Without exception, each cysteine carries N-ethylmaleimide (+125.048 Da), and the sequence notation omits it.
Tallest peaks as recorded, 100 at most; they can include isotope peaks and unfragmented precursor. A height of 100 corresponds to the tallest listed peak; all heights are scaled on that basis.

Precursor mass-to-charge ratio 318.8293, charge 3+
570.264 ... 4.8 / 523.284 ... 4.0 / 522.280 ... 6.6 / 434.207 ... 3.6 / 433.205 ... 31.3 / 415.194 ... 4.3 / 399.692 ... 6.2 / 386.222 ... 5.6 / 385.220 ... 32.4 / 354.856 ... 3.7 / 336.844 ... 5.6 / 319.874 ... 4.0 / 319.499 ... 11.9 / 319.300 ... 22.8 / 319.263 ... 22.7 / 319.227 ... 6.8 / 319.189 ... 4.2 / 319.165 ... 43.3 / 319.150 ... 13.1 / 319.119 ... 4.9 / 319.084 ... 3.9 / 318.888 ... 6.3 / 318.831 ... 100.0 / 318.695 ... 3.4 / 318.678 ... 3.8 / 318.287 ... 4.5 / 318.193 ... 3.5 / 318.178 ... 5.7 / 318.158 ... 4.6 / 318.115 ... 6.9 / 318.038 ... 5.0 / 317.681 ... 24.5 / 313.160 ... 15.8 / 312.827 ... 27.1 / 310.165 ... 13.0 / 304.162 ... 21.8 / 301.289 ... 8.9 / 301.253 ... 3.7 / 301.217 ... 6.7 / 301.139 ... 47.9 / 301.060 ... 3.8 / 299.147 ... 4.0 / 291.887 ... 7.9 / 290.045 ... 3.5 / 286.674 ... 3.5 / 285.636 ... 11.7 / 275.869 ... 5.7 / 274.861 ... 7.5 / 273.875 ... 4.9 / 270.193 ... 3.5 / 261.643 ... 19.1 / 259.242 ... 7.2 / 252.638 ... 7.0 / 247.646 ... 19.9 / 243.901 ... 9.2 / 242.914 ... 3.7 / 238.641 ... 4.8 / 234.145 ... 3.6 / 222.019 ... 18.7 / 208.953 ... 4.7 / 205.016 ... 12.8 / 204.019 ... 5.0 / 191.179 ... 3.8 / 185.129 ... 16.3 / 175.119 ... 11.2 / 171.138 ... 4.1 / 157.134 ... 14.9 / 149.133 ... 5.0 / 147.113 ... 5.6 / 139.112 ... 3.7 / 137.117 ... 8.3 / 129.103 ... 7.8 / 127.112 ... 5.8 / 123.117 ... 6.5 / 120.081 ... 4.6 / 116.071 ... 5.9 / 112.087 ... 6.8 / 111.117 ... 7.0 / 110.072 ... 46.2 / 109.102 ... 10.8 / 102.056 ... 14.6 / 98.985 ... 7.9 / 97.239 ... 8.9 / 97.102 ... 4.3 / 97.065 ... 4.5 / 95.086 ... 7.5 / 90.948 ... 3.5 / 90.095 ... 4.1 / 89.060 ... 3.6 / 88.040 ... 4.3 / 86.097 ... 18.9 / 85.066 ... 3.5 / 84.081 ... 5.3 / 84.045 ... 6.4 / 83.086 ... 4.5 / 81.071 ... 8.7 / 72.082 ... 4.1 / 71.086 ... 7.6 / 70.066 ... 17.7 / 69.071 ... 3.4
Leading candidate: RIDHEER
P(correct): 99%
Calculated mass: 953.4679 Da | Mass error: -1.9 ppm | Explained intensity: 39% | Backbone bonds with an ion: 6 of 6 | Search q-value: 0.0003 | Neutral mass: 953.466 Da | Residues whose order the peaks leave open: none
Peak identities:
84.045 → Imm-E-H2O
86.097 → Imm-L/I
88.040 → Imm-D
102.056 → Imm-E
110.072 → Imm-H
112.087 → Imm-R-NH3
175.119 → y1
252.638 → b4-H2O^2+
261.643 → b4^2+
270.193 → b2
285.636 → y4^2+
304.162 → y2
312.827 → precursor-H2O^3+
313.160 → precursor-H2O^3+ isotope
318.831 → precursor^3+
385.220 → b3
386.222 → b3 isotope
399.692 → y6^2+
415.194 → y3-H2O
433.205 → y3
434.207 → y3 isotope
522.280 → b4
523.284 → b4 isotope
570.264 → y4

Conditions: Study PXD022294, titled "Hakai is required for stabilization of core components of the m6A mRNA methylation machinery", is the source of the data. This one is from Drosophila melanogaster. Sample conditions: strain: S2R+; material: cells; silac mix: Hakai knockdown (heavy) vs lacZ control knockdown (light), forward. Proteins were proteolysed with trypsin. How were the spectra acquired? On Q Exactive Plus, using HCD.